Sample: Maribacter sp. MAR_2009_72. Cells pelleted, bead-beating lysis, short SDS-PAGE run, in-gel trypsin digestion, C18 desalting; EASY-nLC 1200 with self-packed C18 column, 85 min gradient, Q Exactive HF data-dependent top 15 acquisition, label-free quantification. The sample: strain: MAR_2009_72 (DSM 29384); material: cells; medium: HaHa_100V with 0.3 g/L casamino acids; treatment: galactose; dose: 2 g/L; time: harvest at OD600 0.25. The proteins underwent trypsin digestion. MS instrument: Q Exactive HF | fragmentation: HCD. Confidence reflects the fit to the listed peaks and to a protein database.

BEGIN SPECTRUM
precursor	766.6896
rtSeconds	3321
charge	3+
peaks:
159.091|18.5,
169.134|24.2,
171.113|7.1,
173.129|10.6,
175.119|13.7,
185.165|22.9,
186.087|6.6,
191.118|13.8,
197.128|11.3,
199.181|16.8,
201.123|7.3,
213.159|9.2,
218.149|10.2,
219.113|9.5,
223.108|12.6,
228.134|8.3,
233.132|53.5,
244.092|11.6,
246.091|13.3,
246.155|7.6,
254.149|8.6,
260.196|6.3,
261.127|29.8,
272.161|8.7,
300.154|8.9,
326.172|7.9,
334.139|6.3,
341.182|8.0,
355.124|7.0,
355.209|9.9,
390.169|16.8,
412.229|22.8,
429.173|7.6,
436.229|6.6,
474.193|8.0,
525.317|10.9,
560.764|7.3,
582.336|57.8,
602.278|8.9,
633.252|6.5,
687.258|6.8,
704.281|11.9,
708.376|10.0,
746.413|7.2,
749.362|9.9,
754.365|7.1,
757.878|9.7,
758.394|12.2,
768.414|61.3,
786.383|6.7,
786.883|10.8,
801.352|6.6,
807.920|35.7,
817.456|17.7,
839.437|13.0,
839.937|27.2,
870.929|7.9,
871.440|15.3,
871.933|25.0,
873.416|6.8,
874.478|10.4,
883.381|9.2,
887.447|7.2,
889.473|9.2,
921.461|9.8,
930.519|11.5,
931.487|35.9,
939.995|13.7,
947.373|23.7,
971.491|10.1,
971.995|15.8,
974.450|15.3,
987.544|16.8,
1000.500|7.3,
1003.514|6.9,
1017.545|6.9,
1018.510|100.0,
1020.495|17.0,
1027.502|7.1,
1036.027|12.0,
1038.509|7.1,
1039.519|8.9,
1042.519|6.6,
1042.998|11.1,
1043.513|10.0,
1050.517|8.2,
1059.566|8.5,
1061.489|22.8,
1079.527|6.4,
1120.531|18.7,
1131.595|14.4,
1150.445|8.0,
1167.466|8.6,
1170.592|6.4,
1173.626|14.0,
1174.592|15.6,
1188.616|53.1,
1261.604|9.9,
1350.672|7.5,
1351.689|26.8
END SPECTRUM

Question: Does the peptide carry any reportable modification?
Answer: Yes, the peptide is modified: oxidation on M1.

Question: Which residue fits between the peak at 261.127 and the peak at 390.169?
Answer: Here the gap is 129.042, a match for glutamate (E) with its residue mass of 129.043.

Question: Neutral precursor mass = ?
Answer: The expression (m/z − 1.00728) × 3 evaluates to 2297.047 Da.

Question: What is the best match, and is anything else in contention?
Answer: {"M[+15.9949]LEENANEYGISYWGLGHAK": "99%"}

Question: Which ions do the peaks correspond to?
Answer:
159.091  imm W
171.113  int. GI
186.087  int. NA
197.128  b2-CH4SO
201.123  y2-NH3
218.149  y2
228.134  int. GLG
233.132  a2
244.092  int. EN
261.127  b2
326.172  b3-CH4SO
355.209  y3
390.169  b3
412.229  y4
429.173  int. ENAN
525.317  y5
582.336  y6
633.252  b5
687.258  b6-NH3
768.414  y7
883.381  b8-CH4SO
931.487  y8
947.373  b8
1000.500  y9-H2O
1018.510  y9
1131.595  y10
1150.445  b10-NH3
1167.466  b10
1170.592  y11-H2O
1188.616  y11
1351.689  y12